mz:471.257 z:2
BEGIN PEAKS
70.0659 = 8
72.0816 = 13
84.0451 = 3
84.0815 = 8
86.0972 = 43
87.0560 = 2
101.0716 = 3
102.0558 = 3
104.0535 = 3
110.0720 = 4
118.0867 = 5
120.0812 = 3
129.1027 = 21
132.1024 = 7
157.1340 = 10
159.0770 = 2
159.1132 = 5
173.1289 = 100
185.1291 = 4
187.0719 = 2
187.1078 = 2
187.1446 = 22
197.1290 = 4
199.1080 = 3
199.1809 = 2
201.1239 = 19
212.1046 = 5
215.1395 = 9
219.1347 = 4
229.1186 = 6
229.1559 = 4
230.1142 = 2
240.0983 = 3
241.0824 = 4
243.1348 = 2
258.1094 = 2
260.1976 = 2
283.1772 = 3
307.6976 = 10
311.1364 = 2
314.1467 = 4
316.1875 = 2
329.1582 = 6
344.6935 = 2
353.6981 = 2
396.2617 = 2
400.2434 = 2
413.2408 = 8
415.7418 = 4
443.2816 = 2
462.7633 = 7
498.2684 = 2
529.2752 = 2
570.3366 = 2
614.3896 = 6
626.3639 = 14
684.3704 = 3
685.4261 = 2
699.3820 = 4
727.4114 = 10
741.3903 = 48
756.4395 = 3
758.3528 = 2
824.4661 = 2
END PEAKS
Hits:
1. SLDGRPPSL	0.99
Intensity explained: 53%; Cleavages seen: 6 of 8; Protein match: CDK5 and ABL1 enzyme substrate 2 (CABLES2, Q9BTV7); Observed mass: 940.499 Da; Order not shown by the fragments: S1-L2, G4-R5
Peaks accounted for: y1 = 132.1024, y2 = 219.1347, y3 = 316.1875, y4 = 413.2408, y6 = 626.3639, y7 = 741.3903, b2 = 201.1239, b5 = 529.2752, a2 = 173.1289, internal-LD = 229.1186, internal-DGR = 329.1582, immonium P = 70.0659, immonium L/I = 86.0972

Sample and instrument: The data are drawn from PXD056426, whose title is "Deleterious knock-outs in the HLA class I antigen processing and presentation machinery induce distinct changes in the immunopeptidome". Sample source (organism): Homo sapiens. The sample: strain: HAP1; material: cultured cells; extract: HLA class I immunopeptides (W6/32 immunoprecipitation). The peptides went into the measurement without being digested by a protease. Instrument used: Q Exactive HF. Fragmentation used: HCD.